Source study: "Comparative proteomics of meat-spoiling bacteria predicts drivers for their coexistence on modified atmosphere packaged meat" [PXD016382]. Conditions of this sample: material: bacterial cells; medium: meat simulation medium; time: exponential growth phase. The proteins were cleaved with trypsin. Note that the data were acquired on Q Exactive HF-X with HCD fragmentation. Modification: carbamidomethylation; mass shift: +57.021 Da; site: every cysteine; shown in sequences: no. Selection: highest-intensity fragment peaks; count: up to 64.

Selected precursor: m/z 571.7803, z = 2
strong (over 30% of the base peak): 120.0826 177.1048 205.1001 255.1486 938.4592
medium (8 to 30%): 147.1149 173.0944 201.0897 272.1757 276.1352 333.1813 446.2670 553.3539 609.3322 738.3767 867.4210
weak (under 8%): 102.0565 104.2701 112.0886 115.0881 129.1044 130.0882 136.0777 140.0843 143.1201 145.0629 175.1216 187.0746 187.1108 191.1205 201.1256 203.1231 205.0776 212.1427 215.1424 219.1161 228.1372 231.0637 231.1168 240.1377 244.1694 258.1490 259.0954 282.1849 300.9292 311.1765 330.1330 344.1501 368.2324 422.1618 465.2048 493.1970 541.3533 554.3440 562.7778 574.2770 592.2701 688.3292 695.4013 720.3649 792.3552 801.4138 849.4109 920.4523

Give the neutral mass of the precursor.
Take the m/z, subtract 1.00728, multiply what remains by 2, and you get 1141.546 Da.

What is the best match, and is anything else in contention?
GFAEEYLGEK
Estimated confidence: 0.99
Alternative assignments: n/a

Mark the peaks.
147.11: y(1)
333.18: y(3)
446.27: y(4)
609.33: y(5)
738.38: y(6)
867.42: y(7)
938.46: y(8)
205.10: b(2)
276.14: b(3)
129.10: y(1)-H2O
130.09: y(1)-NH3
258.15: y(2)-H2O
720.36: y(6)-H2O
849.41: y(7)-H2O
920.45: y(8)-H2O
177.10: a(2)
562.78: p-H2O++
173.09: AE-CO internal
187.07: GE internal
191.12: FA-CO internal
201.09: AE internal
219.12: FA internal
259.10: EE internal
330.13: AEE internal
422.16: EEY internal
493.20: AEEY internal
102.06: immonium E
120.08: immonium F
136.08: immonium Y

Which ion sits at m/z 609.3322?
That peak, m/z 609.3322, is y(5): the last 5 residues (YLGEK), charge 1+.

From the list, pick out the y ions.
y1, y3, y4, y5, y6, y7 and y8.

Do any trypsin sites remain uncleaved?
None present.